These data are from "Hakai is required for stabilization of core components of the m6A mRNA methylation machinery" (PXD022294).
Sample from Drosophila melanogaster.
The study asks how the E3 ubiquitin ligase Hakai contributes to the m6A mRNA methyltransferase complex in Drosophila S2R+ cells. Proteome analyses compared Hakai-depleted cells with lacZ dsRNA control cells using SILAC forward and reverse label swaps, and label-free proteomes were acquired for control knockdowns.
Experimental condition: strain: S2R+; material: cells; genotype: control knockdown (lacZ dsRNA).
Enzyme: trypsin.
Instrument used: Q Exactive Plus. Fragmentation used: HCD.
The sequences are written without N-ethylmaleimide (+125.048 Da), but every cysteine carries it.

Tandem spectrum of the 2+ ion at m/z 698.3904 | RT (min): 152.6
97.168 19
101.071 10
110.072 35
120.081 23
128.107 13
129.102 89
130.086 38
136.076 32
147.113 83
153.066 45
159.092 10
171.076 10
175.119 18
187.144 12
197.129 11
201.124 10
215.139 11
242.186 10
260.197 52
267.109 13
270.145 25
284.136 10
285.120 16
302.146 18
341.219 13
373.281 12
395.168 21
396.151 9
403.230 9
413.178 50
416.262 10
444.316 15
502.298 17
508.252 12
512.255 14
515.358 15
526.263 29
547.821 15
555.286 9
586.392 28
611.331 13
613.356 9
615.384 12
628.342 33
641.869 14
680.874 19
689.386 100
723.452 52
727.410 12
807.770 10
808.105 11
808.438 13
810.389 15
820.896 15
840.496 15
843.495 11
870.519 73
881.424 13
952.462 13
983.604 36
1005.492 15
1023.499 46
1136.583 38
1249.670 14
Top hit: [Acetyl]-AGNQLFHAAALLK
Match probability: 55%
Lower-ranked matches: none close
Peak labels: 689.386 is parent-H2O(2+); 129.102 is y1-H2O; 147.113 is y1; 870.519 is y8; 723.452 is y7; 260.197 is y2; 413.178 is b4; 1023.499 is b10; 153.066 is b2-H2O; 130.086 is y1-NH3; 1136.583 is b11; 983.604 is y9; 110.072 is imm(H); 526.263 is b5; 586.392 is y6; 120.081 is imm(F); 395.168 is b4-H2O; 285.120 is b3; 444.316 is y4; 810.389 is b7; 1005.492 is b10-H2O; 515.358 is y5; 547.821 is y10-NH3(2+); 1249.670 is b12; 641.869 is y12(2+); 512.255 is b10(2+); 267.109 is b3-H2O; 881.424 is b8; 952.462 is b9; 373.281 is y3; 508.252 is b5-H2O; 171.076 is b2; 242.186 is y2-H2O; 101.071 is imm(Q); 396.151 is b4-NH3; 613.356 is y11(2+)